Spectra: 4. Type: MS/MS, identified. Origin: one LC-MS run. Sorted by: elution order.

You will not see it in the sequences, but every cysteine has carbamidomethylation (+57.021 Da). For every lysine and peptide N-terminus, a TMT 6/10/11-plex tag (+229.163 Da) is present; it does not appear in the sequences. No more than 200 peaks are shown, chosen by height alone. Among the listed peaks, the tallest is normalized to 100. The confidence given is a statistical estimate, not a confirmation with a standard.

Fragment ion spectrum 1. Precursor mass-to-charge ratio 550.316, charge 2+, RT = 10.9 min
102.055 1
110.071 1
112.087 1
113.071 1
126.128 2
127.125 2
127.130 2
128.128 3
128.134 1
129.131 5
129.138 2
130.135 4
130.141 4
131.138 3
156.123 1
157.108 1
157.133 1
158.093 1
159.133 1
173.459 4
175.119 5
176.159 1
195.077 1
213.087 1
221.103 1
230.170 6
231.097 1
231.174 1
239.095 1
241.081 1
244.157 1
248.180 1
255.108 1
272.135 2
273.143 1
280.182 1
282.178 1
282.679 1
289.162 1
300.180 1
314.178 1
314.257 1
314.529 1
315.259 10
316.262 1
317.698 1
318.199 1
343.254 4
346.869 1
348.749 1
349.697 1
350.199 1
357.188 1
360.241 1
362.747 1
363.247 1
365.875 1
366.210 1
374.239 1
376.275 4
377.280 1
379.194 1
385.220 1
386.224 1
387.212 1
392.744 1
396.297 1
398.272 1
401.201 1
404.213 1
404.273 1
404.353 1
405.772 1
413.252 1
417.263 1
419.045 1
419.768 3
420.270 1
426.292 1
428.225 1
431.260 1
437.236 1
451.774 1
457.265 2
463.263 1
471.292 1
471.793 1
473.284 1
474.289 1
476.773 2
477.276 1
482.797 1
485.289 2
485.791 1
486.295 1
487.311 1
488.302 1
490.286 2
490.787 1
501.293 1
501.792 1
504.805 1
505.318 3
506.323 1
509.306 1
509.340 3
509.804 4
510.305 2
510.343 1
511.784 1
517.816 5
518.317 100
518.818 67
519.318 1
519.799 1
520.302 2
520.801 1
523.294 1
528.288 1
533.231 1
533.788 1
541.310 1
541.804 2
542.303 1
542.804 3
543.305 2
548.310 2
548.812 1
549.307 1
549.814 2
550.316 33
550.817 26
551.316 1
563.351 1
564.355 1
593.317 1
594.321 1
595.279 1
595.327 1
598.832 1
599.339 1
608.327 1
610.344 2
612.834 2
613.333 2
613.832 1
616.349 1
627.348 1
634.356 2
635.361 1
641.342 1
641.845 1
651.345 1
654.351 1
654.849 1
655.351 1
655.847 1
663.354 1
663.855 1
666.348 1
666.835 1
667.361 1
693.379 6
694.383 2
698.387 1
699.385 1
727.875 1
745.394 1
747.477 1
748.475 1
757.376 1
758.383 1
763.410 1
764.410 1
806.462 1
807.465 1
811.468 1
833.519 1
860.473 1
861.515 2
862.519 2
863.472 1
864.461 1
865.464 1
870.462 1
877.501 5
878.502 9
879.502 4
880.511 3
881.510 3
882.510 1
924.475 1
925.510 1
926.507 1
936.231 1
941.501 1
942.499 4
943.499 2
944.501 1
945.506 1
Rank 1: IM[+15.9949]HAINR, highly likely
Modified residues: oxidation on M2; Molecular formula: C44[13C]4H83N14[15N]O12S; Theoretical neutral mass: 1098.6171 Da; Protein: Dipeptidyl peptidase 4 (DPP4, P27487); Residues the ladder does not order: none
Assigned peaks:
ion	m/z
parent-CH4SO++	518.317
parent-CH4SO++ iso1	518.818
parent++	550.316
parent++ iso1	550.817
a1	315.259
y6-CH4SO	693.379
tag ion	230.170
y1	175.119
reporter	129.131
reporter	130.135
reporter	130.141
b1	343.254
reporter	131.138
reporter	128.128
parent-NH3++	541.804
reporter	129.138
y5	610.344
reporter	126.128
y2-NH3	272.135
reporter	127.125
b6-CH4SO	861.515
reporter	127.130
b2	490.286
b6-CH4SO iso1	862.519
y6-CH4SO iso1	694.383
parent-CH4SO++ iso2	519.318
reporter	128.134
parent-NH3++ iso1	542.303
b3-CH4SO	563.351
b5-CH4SO	747.477
a1 iso1	316.262
parent-H2O++	541.310
y4	473.284
b2-CH4SO	426.292
b4	698.387
b4++	349.697
b6	925.510
b5	811.468
parent++ iso2	551.316
R-NH3 immonium	112.087
b6++	463.263
b3	627.348
b4++ iso1	350.199
H immonium	110.071
y6	757.376
y3-NH3	385.220
y2	289.162
b5-CH4SO iso1	748.475
b6 iso1	926.507
b4 iso1	699.385
y6 iso1	758.383
y6++	379.194
y1-NH3	158.093
b3-CH4SO iso1	564.355
y4 iso1	474.289
y1-H2O	157.108
y5-NH3	593.317
tag ion iso1	231.174

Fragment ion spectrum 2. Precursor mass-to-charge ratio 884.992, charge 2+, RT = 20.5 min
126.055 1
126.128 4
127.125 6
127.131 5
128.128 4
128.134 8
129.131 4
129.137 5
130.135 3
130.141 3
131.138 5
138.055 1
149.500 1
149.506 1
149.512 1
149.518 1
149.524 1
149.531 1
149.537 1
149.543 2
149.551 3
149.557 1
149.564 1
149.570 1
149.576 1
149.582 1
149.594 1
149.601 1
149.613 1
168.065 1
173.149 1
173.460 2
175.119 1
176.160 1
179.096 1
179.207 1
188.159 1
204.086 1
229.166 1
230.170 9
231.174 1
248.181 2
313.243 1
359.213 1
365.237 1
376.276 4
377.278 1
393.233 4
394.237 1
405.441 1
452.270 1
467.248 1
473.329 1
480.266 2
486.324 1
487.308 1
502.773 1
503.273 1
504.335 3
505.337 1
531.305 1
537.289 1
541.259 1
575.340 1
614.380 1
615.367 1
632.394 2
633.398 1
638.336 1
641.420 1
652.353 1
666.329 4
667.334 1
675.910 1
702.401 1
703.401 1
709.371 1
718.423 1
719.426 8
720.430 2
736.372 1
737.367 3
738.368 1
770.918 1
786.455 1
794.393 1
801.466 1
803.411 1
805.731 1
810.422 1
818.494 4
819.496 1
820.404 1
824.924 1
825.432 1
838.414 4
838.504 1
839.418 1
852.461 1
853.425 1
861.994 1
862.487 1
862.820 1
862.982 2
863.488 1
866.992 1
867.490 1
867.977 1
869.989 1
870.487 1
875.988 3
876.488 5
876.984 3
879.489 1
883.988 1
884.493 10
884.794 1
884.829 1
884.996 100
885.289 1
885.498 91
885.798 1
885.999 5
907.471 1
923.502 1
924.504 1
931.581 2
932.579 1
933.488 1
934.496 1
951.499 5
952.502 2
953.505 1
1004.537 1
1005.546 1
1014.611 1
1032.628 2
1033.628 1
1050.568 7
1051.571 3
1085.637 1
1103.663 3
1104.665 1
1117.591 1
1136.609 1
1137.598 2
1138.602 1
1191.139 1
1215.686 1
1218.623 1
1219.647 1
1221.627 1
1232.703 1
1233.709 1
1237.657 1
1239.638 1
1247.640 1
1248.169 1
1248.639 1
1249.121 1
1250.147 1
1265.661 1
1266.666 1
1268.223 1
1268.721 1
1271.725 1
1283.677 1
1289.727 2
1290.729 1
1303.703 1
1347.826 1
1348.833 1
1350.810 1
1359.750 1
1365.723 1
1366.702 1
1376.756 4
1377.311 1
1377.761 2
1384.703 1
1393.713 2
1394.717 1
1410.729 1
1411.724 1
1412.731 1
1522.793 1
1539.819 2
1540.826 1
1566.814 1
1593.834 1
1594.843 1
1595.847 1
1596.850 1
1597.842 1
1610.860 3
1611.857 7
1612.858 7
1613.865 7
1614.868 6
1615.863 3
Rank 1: YSGEATLVSQQK, almost certain
Modified residues: only the fixed ones; Molecular formula: C72[13C]8H131N17[15N]2O25; Theoretical neutral mass: 1767.9773 Da; Protein: Outer dynein arm-docking complex subunit 3 (ODAD3, A5D8V7); Residues the ladder does not order: none
Assigned peaks:
ion	m/z
parent++	884.996
parent++ iso1	885.498
tag ion	230.170
y4	719.426
reporter	128.134
b8	1050.568
reporter	127.125
reporter	127.131
parent-NH3++	876.488
parent++ iso2	885.999
b7	951.499
reporter	131.138
reporter	129.137
reporter	128.128
b6	838.414
reporter	129.131
b1	393.233
reporter	126.128
y1	376.276
b4	666.329
y11	1376.756
y5	818.494
reporter	130.141
b5	737.367
reporter	130.135
parent-H2O++	875.988
y2	504.335
parent-NH3++ iso1	876.984
b8 iso1	1051.571
y8	1103.663
y11 iso1	1377.761
y7	1032.628
y10	1289.727
y6	931.581
b9	1137.598
y4 iso1	720.430
b11	1393.713
y3	632.394
b7 iso1	952.502
b2	480.266
b6 iso1	839.418
a1	365.237
y8 iso1	1104.665
b7-H2O	933.488
b10	1265.661
y5 iso1	819.496
a4	638.336
y6 iso1	932.579
y10 iso1	1290.729
y7 iso1	1033.628
b11 iso1	1394.717
b10-H2O	1247.640
b5 iso1	738.368
b10 iso1	1266.666
a6	810.422
b6-H2O	820.404
b4 iso1	667.334
a7	923.502
b9 iso1	1138.602
y9	1232.703
a5	709.371
b3	537.289
y1 iso1	377.278
b1 iso1	394.237
y4-NH3	702.401
a2	452.270
b10-H2O iso1	1248.639
y2-NH3	487.308
y2 iso1	505.337
tag ion iso1	231.174
y3-NH3	615.367
b7-H2O iso1	934.496
y3 iso1	633.398
a10	1237.657
y4-NH3 iso1	703.401
y7-H2O	1014.611
a11	1365.723
y9-NH3	1215.686
y9 iso1	1233.709
b7 iso2	953.505
y10-H2O	1271.725
y3-H2O	614.380
y2-H2O	486.324
y5-NH3	801.466
a7 iso1	924.504

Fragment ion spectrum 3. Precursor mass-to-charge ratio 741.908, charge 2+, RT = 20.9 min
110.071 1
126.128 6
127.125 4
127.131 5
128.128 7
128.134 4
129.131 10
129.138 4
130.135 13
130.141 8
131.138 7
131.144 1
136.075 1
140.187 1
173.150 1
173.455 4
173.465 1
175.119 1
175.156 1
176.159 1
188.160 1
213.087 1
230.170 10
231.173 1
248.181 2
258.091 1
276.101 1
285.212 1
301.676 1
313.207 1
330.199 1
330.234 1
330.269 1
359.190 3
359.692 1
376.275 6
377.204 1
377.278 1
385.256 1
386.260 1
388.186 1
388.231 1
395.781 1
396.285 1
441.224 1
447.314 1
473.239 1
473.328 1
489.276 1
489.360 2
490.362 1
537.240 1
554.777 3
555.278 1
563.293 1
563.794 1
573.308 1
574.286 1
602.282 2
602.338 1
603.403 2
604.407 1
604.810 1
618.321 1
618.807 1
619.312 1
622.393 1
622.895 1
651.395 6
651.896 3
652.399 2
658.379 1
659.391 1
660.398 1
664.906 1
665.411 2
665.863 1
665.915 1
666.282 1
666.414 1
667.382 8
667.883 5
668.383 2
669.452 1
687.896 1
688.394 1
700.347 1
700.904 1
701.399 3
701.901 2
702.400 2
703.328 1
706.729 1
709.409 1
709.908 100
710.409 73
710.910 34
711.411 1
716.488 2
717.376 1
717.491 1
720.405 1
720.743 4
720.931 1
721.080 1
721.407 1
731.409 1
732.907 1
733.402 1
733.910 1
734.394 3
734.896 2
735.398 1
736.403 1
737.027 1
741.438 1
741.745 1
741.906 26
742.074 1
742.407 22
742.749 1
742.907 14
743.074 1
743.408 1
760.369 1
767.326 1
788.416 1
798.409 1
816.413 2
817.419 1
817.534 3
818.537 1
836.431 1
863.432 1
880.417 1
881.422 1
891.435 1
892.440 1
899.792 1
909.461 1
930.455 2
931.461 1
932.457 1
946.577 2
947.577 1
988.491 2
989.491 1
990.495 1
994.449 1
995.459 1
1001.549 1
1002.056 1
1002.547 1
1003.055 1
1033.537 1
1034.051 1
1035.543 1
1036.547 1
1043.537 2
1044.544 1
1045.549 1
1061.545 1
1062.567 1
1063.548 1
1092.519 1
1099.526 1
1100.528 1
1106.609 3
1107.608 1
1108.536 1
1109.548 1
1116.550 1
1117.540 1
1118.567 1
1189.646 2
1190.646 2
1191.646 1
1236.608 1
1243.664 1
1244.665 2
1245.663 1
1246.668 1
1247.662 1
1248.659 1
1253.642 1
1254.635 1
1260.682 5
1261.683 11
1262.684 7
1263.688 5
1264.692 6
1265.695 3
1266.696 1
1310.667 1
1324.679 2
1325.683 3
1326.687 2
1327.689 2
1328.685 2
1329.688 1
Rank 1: M[+15.9949]CETLNLK, highly likely
Modified residues: oxidation on M1; Molecular formula: C57[13C]8H113N13[15N]2O19S2; Theoretical neutral mass: 1481.7988 Da; Protein: Signal transducer and activator of transcription 6 (STAT6, P42226); Residues the ladder does not order: none
Assigned peaks:
ion	m/z
parent-CH4SO++	709.908
parent-CH4SO++ iso1	710.409
parent-CH4SO++ iso2	710.910
parent++	741.906
parent++ iso1	742.407
parent++ iso2	742.907
reporter	130.135
reporter	129.131
tag ion	230.170
reporter	130.141
reporter	128.128
reporter	131.138
reporter	126.128
y1	376.275
reporter	127.131
reporter	128.134
reporter	129.138
reporter	127.125
y5	817.534
y7	1106.609
y2	489.360
y3	603.403
b6-CH4SO	930.455
y4	716.488
b7-CH4SO	1043.537
b3-CH4SO	602.282
b5-CH4SO	816.413
y6	946.577
b6	994.449
b4-CH4SO	703.328
parent++ iso3	743.408
b6-CH4SO iso1	931.461
b7-CH4SO iso1	1044.544
b1	377.204
parent-H2O++ iso2	733.910
y7 iso1	1107.608
y1 iso1	377.278
parent-H2O++ iso1	733.402
y5 iso1	818.537
tag ion iso1	231.173
parent-CH4SO++ iso3	711.411
parent-H2O++	732.907
b5-CH4SO iso1	817.419
b5	880.417
b3	666.282
y6 iso1	947.577
b6-CH4SO iso2	932.457
b2-CH4SO	473.239
b6 iso1	995.459
reporter	131.144
y4 iso1	717.491
y3 iso1	604.407
b4	767.326
y2 iso1	490.362
b7-CH4SO iso2	1045.549
b5 iso1	881.422
b2	537.240

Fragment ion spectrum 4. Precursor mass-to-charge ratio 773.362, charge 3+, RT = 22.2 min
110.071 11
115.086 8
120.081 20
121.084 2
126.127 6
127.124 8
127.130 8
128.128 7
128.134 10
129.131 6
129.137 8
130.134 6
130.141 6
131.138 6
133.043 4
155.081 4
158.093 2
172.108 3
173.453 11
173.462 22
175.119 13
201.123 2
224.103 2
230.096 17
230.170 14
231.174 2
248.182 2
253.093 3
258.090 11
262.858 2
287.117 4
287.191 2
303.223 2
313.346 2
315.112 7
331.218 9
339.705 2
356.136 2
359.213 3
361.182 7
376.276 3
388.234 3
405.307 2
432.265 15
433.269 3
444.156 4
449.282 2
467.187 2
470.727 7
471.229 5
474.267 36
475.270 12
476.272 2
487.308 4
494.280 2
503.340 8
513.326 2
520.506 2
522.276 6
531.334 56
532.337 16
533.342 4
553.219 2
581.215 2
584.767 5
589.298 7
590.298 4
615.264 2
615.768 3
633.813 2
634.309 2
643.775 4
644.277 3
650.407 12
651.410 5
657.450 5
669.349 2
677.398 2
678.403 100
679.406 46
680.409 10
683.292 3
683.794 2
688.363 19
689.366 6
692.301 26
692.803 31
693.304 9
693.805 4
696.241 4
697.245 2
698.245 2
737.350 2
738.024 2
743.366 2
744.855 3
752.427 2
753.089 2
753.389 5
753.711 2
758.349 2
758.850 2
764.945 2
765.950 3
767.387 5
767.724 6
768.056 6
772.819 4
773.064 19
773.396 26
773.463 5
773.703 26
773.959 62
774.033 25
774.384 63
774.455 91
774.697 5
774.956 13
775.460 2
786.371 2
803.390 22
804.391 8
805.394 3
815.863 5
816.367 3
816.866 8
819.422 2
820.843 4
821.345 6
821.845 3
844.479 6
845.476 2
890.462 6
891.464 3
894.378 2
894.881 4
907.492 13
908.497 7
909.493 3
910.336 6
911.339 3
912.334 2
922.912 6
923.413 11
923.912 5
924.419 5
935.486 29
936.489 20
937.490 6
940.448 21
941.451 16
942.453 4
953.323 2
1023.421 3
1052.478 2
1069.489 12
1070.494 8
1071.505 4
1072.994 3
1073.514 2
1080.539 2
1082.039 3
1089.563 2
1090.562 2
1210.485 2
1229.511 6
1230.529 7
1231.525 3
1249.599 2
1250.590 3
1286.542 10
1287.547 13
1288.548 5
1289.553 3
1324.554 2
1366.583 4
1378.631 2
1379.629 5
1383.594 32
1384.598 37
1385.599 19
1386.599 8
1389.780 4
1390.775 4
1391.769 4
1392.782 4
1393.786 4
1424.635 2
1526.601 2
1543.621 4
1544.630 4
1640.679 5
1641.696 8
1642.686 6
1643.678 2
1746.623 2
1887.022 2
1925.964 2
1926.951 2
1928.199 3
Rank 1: TTVFPCPGCEHDVDLGER, almost certain
Modified residues: only the fixed ones; Molecular formula: C95[13C]4H153N26[15N]O33S2; Theoretical neutral mass: 2317.0670 Da; Protein: E3 ubiquitin-protein ligase TRIM36 (TRIM36, Q9NQ86); Residues the ladder does not order: G16-E17
Assigned peaks:
ion	m/z
b4	678.403
b3	531.334
b4 iso1	679.406
y12 iso1	1384.598
y4	474.267
y12	1383.594
y12++ iso1	692.803
b6	935.486
y12++	692.301
y7	803.390
y8	940.448
b6 iso1	936.489
F immonium	120.081
y12 iso2	1385.599
y6	688.363
internal PC-CO	230.096
b3 iso1	532.337
y8 iso1	941.451
b2	432.265
tag ion	230.170
y11 iso1	1287.547
y1	175.119
a6	907.492
y4 iso1	475.270
y9	1069.489
a4	650.407
internal PC	258.090
y8-NH3	923.413
H immonium	110.071
reporter	128.134
y11	1286.542
b4 iso2	680.409
y12++ iso2	693.304
b1	331.218
y14 iso1	1641.696
reporter	129.137
y9 iso1	1070.494
a3	503.340
reporter	127.130
y12 iso3	1386.599
reporter	127.124
y7 iso1	804.391
reporter	128.128
y8++	470.727
a6 iso1	908.497
y5	589.298
internal CPG	315.112
y3	361.182
reporter	130.134
reporter	130.141
y10	1229.511
y6 iso1	689.366
y14++ iso1	821.345
b6 iso2	937.490
reporter	131.138
y14 iso2	1642.686
b14++	922.912
reporter	126.127
reporter	129.131
y8++ iso1	471.229
b12++	815.863
y8-NH3 iso1	924.419
a4 iso1	651.410
y11 iso2	1288.548
y14	1640.679
internal PGCEHD	696.241
y12++ iso3	693.805
C(cam) immonium	133.043
internal PGCE	444.156
b3 iso2	533.342
y8 iso2	942.453
y5 iso1	590.298
y14++	820.843
y11++	643.775
y13	1543.621
y13 iso1	1544.630
y9 iso2	1071.505
internal PG	155.081
internal HD	253.093
y11++ iso1	644.277
b12++ iso1	816.367
b2 iso1	433.269
y11 iso3	1289.553
y7 iso2	805.394
y14++ iso2	821.845
a6 iso2	909.493
y10++ iso1	615.768
y12-H2O++	683.292
b8 iso1	1090.562
y10++	615.264
internal PGCEH	581.215
y1-NH3	158.093
F immonium iso1	121.084
b8	1089.563
y13-NH3	1526.601
internal PGCEHD iso1	697.245
b3-H2O	513.326
b11++	758.349
tag ion iso1	231.174
y4 iso2	476.272
b11++ iso1	758.850
internal PGCEHD iso2	698.245
b10	1378.631
y12-H2O++ iso1	683.794
b9	1249.599
y15++	894.378
internal TV	201.123
internal HDVD	467.187
y14 iso3	1643.678
a1	303.223

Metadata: The biological material was derived from Homo sapiens. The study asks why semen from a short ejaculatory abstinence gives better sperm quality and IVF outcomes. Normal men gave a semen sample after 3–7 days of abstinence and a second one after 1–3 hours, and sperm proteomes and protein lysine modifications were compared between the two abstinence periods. Recorded for this sample: material: sperm from semen; clinical group: normal. For digestion, trypsin was used. Which instrument and fragmentation? Orbitrap Fusion and HCD.